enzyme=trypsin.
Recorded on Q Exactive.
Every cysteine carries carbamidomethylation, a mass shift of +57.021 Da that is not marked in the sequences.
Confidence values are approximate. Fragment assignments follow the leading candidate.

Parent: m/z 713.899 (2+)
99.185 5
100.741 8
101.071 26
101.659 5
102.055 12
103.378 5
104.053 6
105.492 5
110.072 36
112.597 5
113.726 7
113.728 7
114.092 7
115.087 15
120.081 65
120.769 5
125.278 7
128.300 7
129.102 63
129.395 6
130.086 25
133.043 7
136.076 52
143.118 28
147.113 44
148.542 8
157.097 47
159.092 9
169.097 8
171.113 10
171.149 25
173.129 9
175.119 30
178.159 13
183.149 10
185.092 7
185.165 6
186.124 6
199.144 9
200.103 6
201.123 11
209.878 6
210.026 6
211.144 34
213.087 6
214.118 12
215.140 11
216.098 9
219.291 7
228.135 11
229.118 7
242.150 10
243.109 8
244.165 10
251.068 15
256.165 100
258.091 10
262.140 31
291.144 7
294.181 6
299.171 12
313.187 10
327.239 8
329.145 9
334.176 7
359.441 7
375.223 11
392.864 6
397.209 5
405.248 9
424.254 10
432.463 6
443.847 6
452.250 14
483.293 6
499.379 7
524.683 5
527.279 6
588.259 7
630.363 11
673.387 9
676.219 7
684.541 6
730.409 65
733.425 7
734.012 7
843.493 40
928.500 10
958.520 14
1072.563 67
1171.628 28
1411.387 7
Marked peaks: y(1) (147.113); y(2) (262.140); y(3) (375.223); y(6) (673.387); y(7) (730.409); y(8) (843.493); y(9) (958.520); y(10) (1072.563); y(11) (1171.628); b(2) (157.097); b(3) (256.165); y(1)-NH3 (130.086); b(5)-NH3 (452.250); a(2) (129.102); internal-LGG (228.135); internal-GGQ (243.109); internal-GQL (299.171); internal-VVN (313.187); internal-VND (329.145); Q immonium (101.071)
First choice: VGVVNDLGGQLLDK [confident]
Matched intensity: 45%